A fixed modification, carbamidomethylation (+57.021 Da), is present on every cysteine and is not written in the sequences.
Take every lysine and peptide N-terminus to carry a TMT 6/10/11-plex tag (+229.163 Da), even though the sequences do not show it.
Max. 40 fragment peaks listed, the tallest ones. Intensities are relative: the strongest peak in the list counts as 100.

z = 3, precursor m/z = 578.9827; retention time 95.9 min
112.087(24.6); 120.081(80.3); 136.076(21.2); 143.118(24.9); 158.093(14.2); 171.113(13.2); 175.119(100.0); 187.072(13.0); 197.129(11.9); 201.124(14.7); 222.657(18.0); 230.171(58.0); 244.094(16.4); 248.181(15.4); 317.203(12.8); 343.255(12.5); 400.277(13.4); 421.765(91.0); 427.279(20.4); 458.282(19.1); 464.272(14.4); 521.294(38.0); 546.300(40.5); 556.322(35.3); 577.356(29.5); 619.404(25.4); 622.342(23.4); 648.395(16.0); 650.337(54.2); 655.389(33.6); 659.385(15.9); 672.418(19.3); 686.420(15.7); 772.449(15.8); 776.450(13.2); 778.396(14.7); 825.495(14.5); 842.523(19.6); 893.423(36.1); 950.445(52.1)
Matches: {"SFGEAGDGLVELRR": 0.99}
Chemical formula: C72[13C]4H124N21[15N]O24; Calculated mass: 1733.9263 Da; Error: -0.0 ppm; Backbone bonds with an ion: 10 of 13; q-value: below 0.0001; Source protein: Prohibitin 1 (Phb1, P24156); Location: 227-240; Species: Drosophila melanogaster; Precursor neutral mass: 1733.926 Da; Order taken from the database: A5-G6, V10-E11, L12-R13
Peaks accounted for: y1 at 175.12 | y3²⁺ at 222.66 | y5 at 672.42 | y7 at 842.52 | y7²⁺ at 421.77 | b1 at 317.20 | b2 at 464.27 | b3 at 521.29 | b4 at 650.34 | b6 at 778.40 | b7 at 893.42 | b8 at 950.45 | y1-NH3 at 158.09 | y3-NH3 at 427.28 | y4-NH3 at 556.32 | y5-NH3 at 655.39 | y7-NH3 at 825.50 | a4 at 622.34 | int(GL-CO) at 143.12 | int(GL) at 171.11 | int(GE) at 187.07 | int(AGD) at 244.09 | imm. R-NH3 at 112.09 | imm. F at 120.08 | cleaved tag at 230.17

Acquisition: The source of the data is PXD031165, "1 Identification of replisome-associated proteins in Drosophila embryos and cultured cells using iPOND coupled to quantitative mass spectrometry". The sample originates from Drosophila melanogaster. Conditions of this sample: extract: iPOND streptavidin pull-down of EdU-labelled nascent chromatin; multiplexed conditions: EdU pulse and thymidine chase replicates. Peptides were generated by digestion with trypsin. MS/MS fragmentation: HCD.